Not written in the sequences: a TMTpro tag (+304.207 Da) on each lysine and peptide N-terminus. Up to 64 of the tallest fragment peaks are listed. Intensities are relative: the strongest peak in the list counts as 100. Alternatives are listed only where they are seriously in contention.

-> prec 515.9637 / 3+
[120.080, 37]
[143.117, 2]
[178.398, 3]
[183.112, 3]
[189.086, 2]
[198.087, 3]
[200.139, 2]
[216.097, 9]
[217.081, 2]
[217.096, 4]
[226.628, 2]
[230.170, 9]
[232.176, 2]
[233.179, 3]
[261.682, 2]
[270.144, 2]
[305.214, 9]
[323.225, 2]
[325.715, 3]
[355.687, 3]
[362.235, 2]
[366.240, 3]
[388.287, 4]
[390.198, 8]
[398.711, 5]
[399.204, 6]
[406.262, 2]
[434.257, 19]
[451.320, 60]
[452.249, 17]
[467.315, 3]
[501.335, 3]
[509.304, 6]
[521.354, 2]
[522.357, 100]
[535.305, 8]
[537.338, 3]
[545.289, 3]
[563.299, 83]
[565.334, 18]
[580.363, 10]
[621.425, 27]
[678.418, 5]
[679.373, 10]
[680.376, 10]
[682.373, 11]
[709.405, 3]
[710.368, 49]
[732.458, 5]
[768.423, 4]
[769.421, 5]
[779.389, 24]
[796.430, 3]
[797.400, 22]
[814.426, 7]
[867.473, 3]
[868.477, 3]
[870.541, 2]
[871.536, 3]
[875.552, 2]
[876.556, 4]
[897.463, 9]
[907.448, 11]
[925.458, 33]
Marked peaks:
| m/z | ion |
|---|---|
| 451.320 | y_1 |
| 522.357 | y_2 |
| 261.682 | y_2^2+ |
| 621.425 | y_3 |
| 434.257 | b_1 |
| 563.299 | b_2 |
| 710.368 | b_3 |
| 797.400 | b_4 |
| 925.458 | b_5 |
| 732.458 | y_4-NH3 |
| 545.289 | b_2-H2O |
| 779.389 | b_4-H2O |
| 907.448 | b_5-H2O |
| 406.262 | a_1 |
| 535.305 | a_2 |
| 682.373 | a_3 |
| 897.463 | a_5 |
| 198.087 | SQ-H2O internal |
| 216.097 | SQ internal |
| 120.080 | immonium F |
| 305.214 | whole tag |
Rank 1: EEFSQVAK (confidence 99%)
Modified residues: only the fixed ones
Error: -0.2 ppm
Matched intensity: 72%
Cleavages seen: 7 of 7
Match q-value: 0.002
From protein: Serine hydroxymethyltransferase, mitochondrial (SHM1, P37292)
Observed mass: 1544.869 Da

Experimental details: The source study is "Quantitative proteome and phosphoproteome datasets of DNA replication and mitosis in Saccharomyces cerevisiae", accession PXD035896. The specimen is from Saccharomyces cerevisiae. Sample details: strain: W303; material: cells; genotype: wild type; medium: YEPD (yeast extract, peptone, glucose); method: TMT isobaric labelling. Peptides were produced with trypsin as the protease. How were the ions fragmented? By HCD.